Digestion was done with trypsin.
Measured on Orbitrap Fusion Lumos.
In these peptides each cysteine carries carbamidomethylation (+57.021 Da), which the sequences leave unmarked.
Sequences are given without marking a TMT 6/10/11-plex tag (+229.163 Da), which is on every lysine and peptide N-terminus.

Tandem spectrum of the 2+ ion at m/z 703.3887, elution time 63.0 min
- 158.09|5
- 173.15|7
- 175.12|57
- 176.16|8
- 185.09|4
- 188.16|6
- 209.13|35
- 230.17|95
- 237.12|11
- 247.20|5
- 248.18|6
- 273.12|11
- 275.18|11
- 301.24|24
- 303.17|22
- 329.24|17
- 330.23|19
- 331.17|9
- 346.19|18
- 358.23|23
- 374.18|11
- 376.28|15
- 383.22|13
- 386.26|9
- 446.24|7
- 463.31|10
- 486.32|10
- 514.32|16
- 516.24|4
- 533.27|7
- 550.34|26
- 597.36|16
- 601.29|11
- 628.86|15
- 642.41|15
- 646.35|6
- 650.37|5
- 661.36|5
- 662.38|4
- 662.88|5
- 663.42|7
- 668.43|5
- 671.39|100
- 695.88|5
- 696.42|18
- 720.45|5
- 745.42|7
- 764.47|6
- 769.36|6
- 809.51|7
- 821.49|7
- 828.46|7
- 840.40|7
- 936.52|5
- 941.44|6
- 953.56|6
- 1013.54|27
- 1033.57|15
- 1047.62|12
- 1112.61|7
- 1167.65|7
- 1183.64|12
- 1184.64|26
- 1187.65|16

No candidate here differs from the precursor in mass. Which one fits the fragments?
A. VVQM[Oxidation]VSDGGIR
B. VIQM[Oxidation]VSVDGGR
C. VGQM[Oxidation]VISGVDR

Chosen: C (VGQM[Oxidation]VISGVDR). The matched b and y ions number 2 for A, 2 for B and 9 for C.

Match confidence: very strong
Labelled peaks:
mz,ion
175.12,y1
446.24,y4
533.27,y5
646.35,y6
745.42,y7
329.24,b1
386.26,b2
514.32,b3
661.36,b4
158.09,y1-NH3
273.12,y2-NH3
516.24,y5-NH3
828.46,y8-CH4SO
1013.54,y10-CH4SO
597.36,b4-CH4SO
696.42,b5-CH4SO
809.51,b6-CH4SO
953.56,b8-CH4SO
301.24,a1
486.32,a3
671.39,precursor-CH4SO²⁺
230.17,cleaved tag
Probably co-isolated: QPSVTISSK, charge 2, m/z 702.93; its peaks: y1 376.28, y2 463.31, y3 550.34, y4 663.42, y5 764.47, y8 1047.62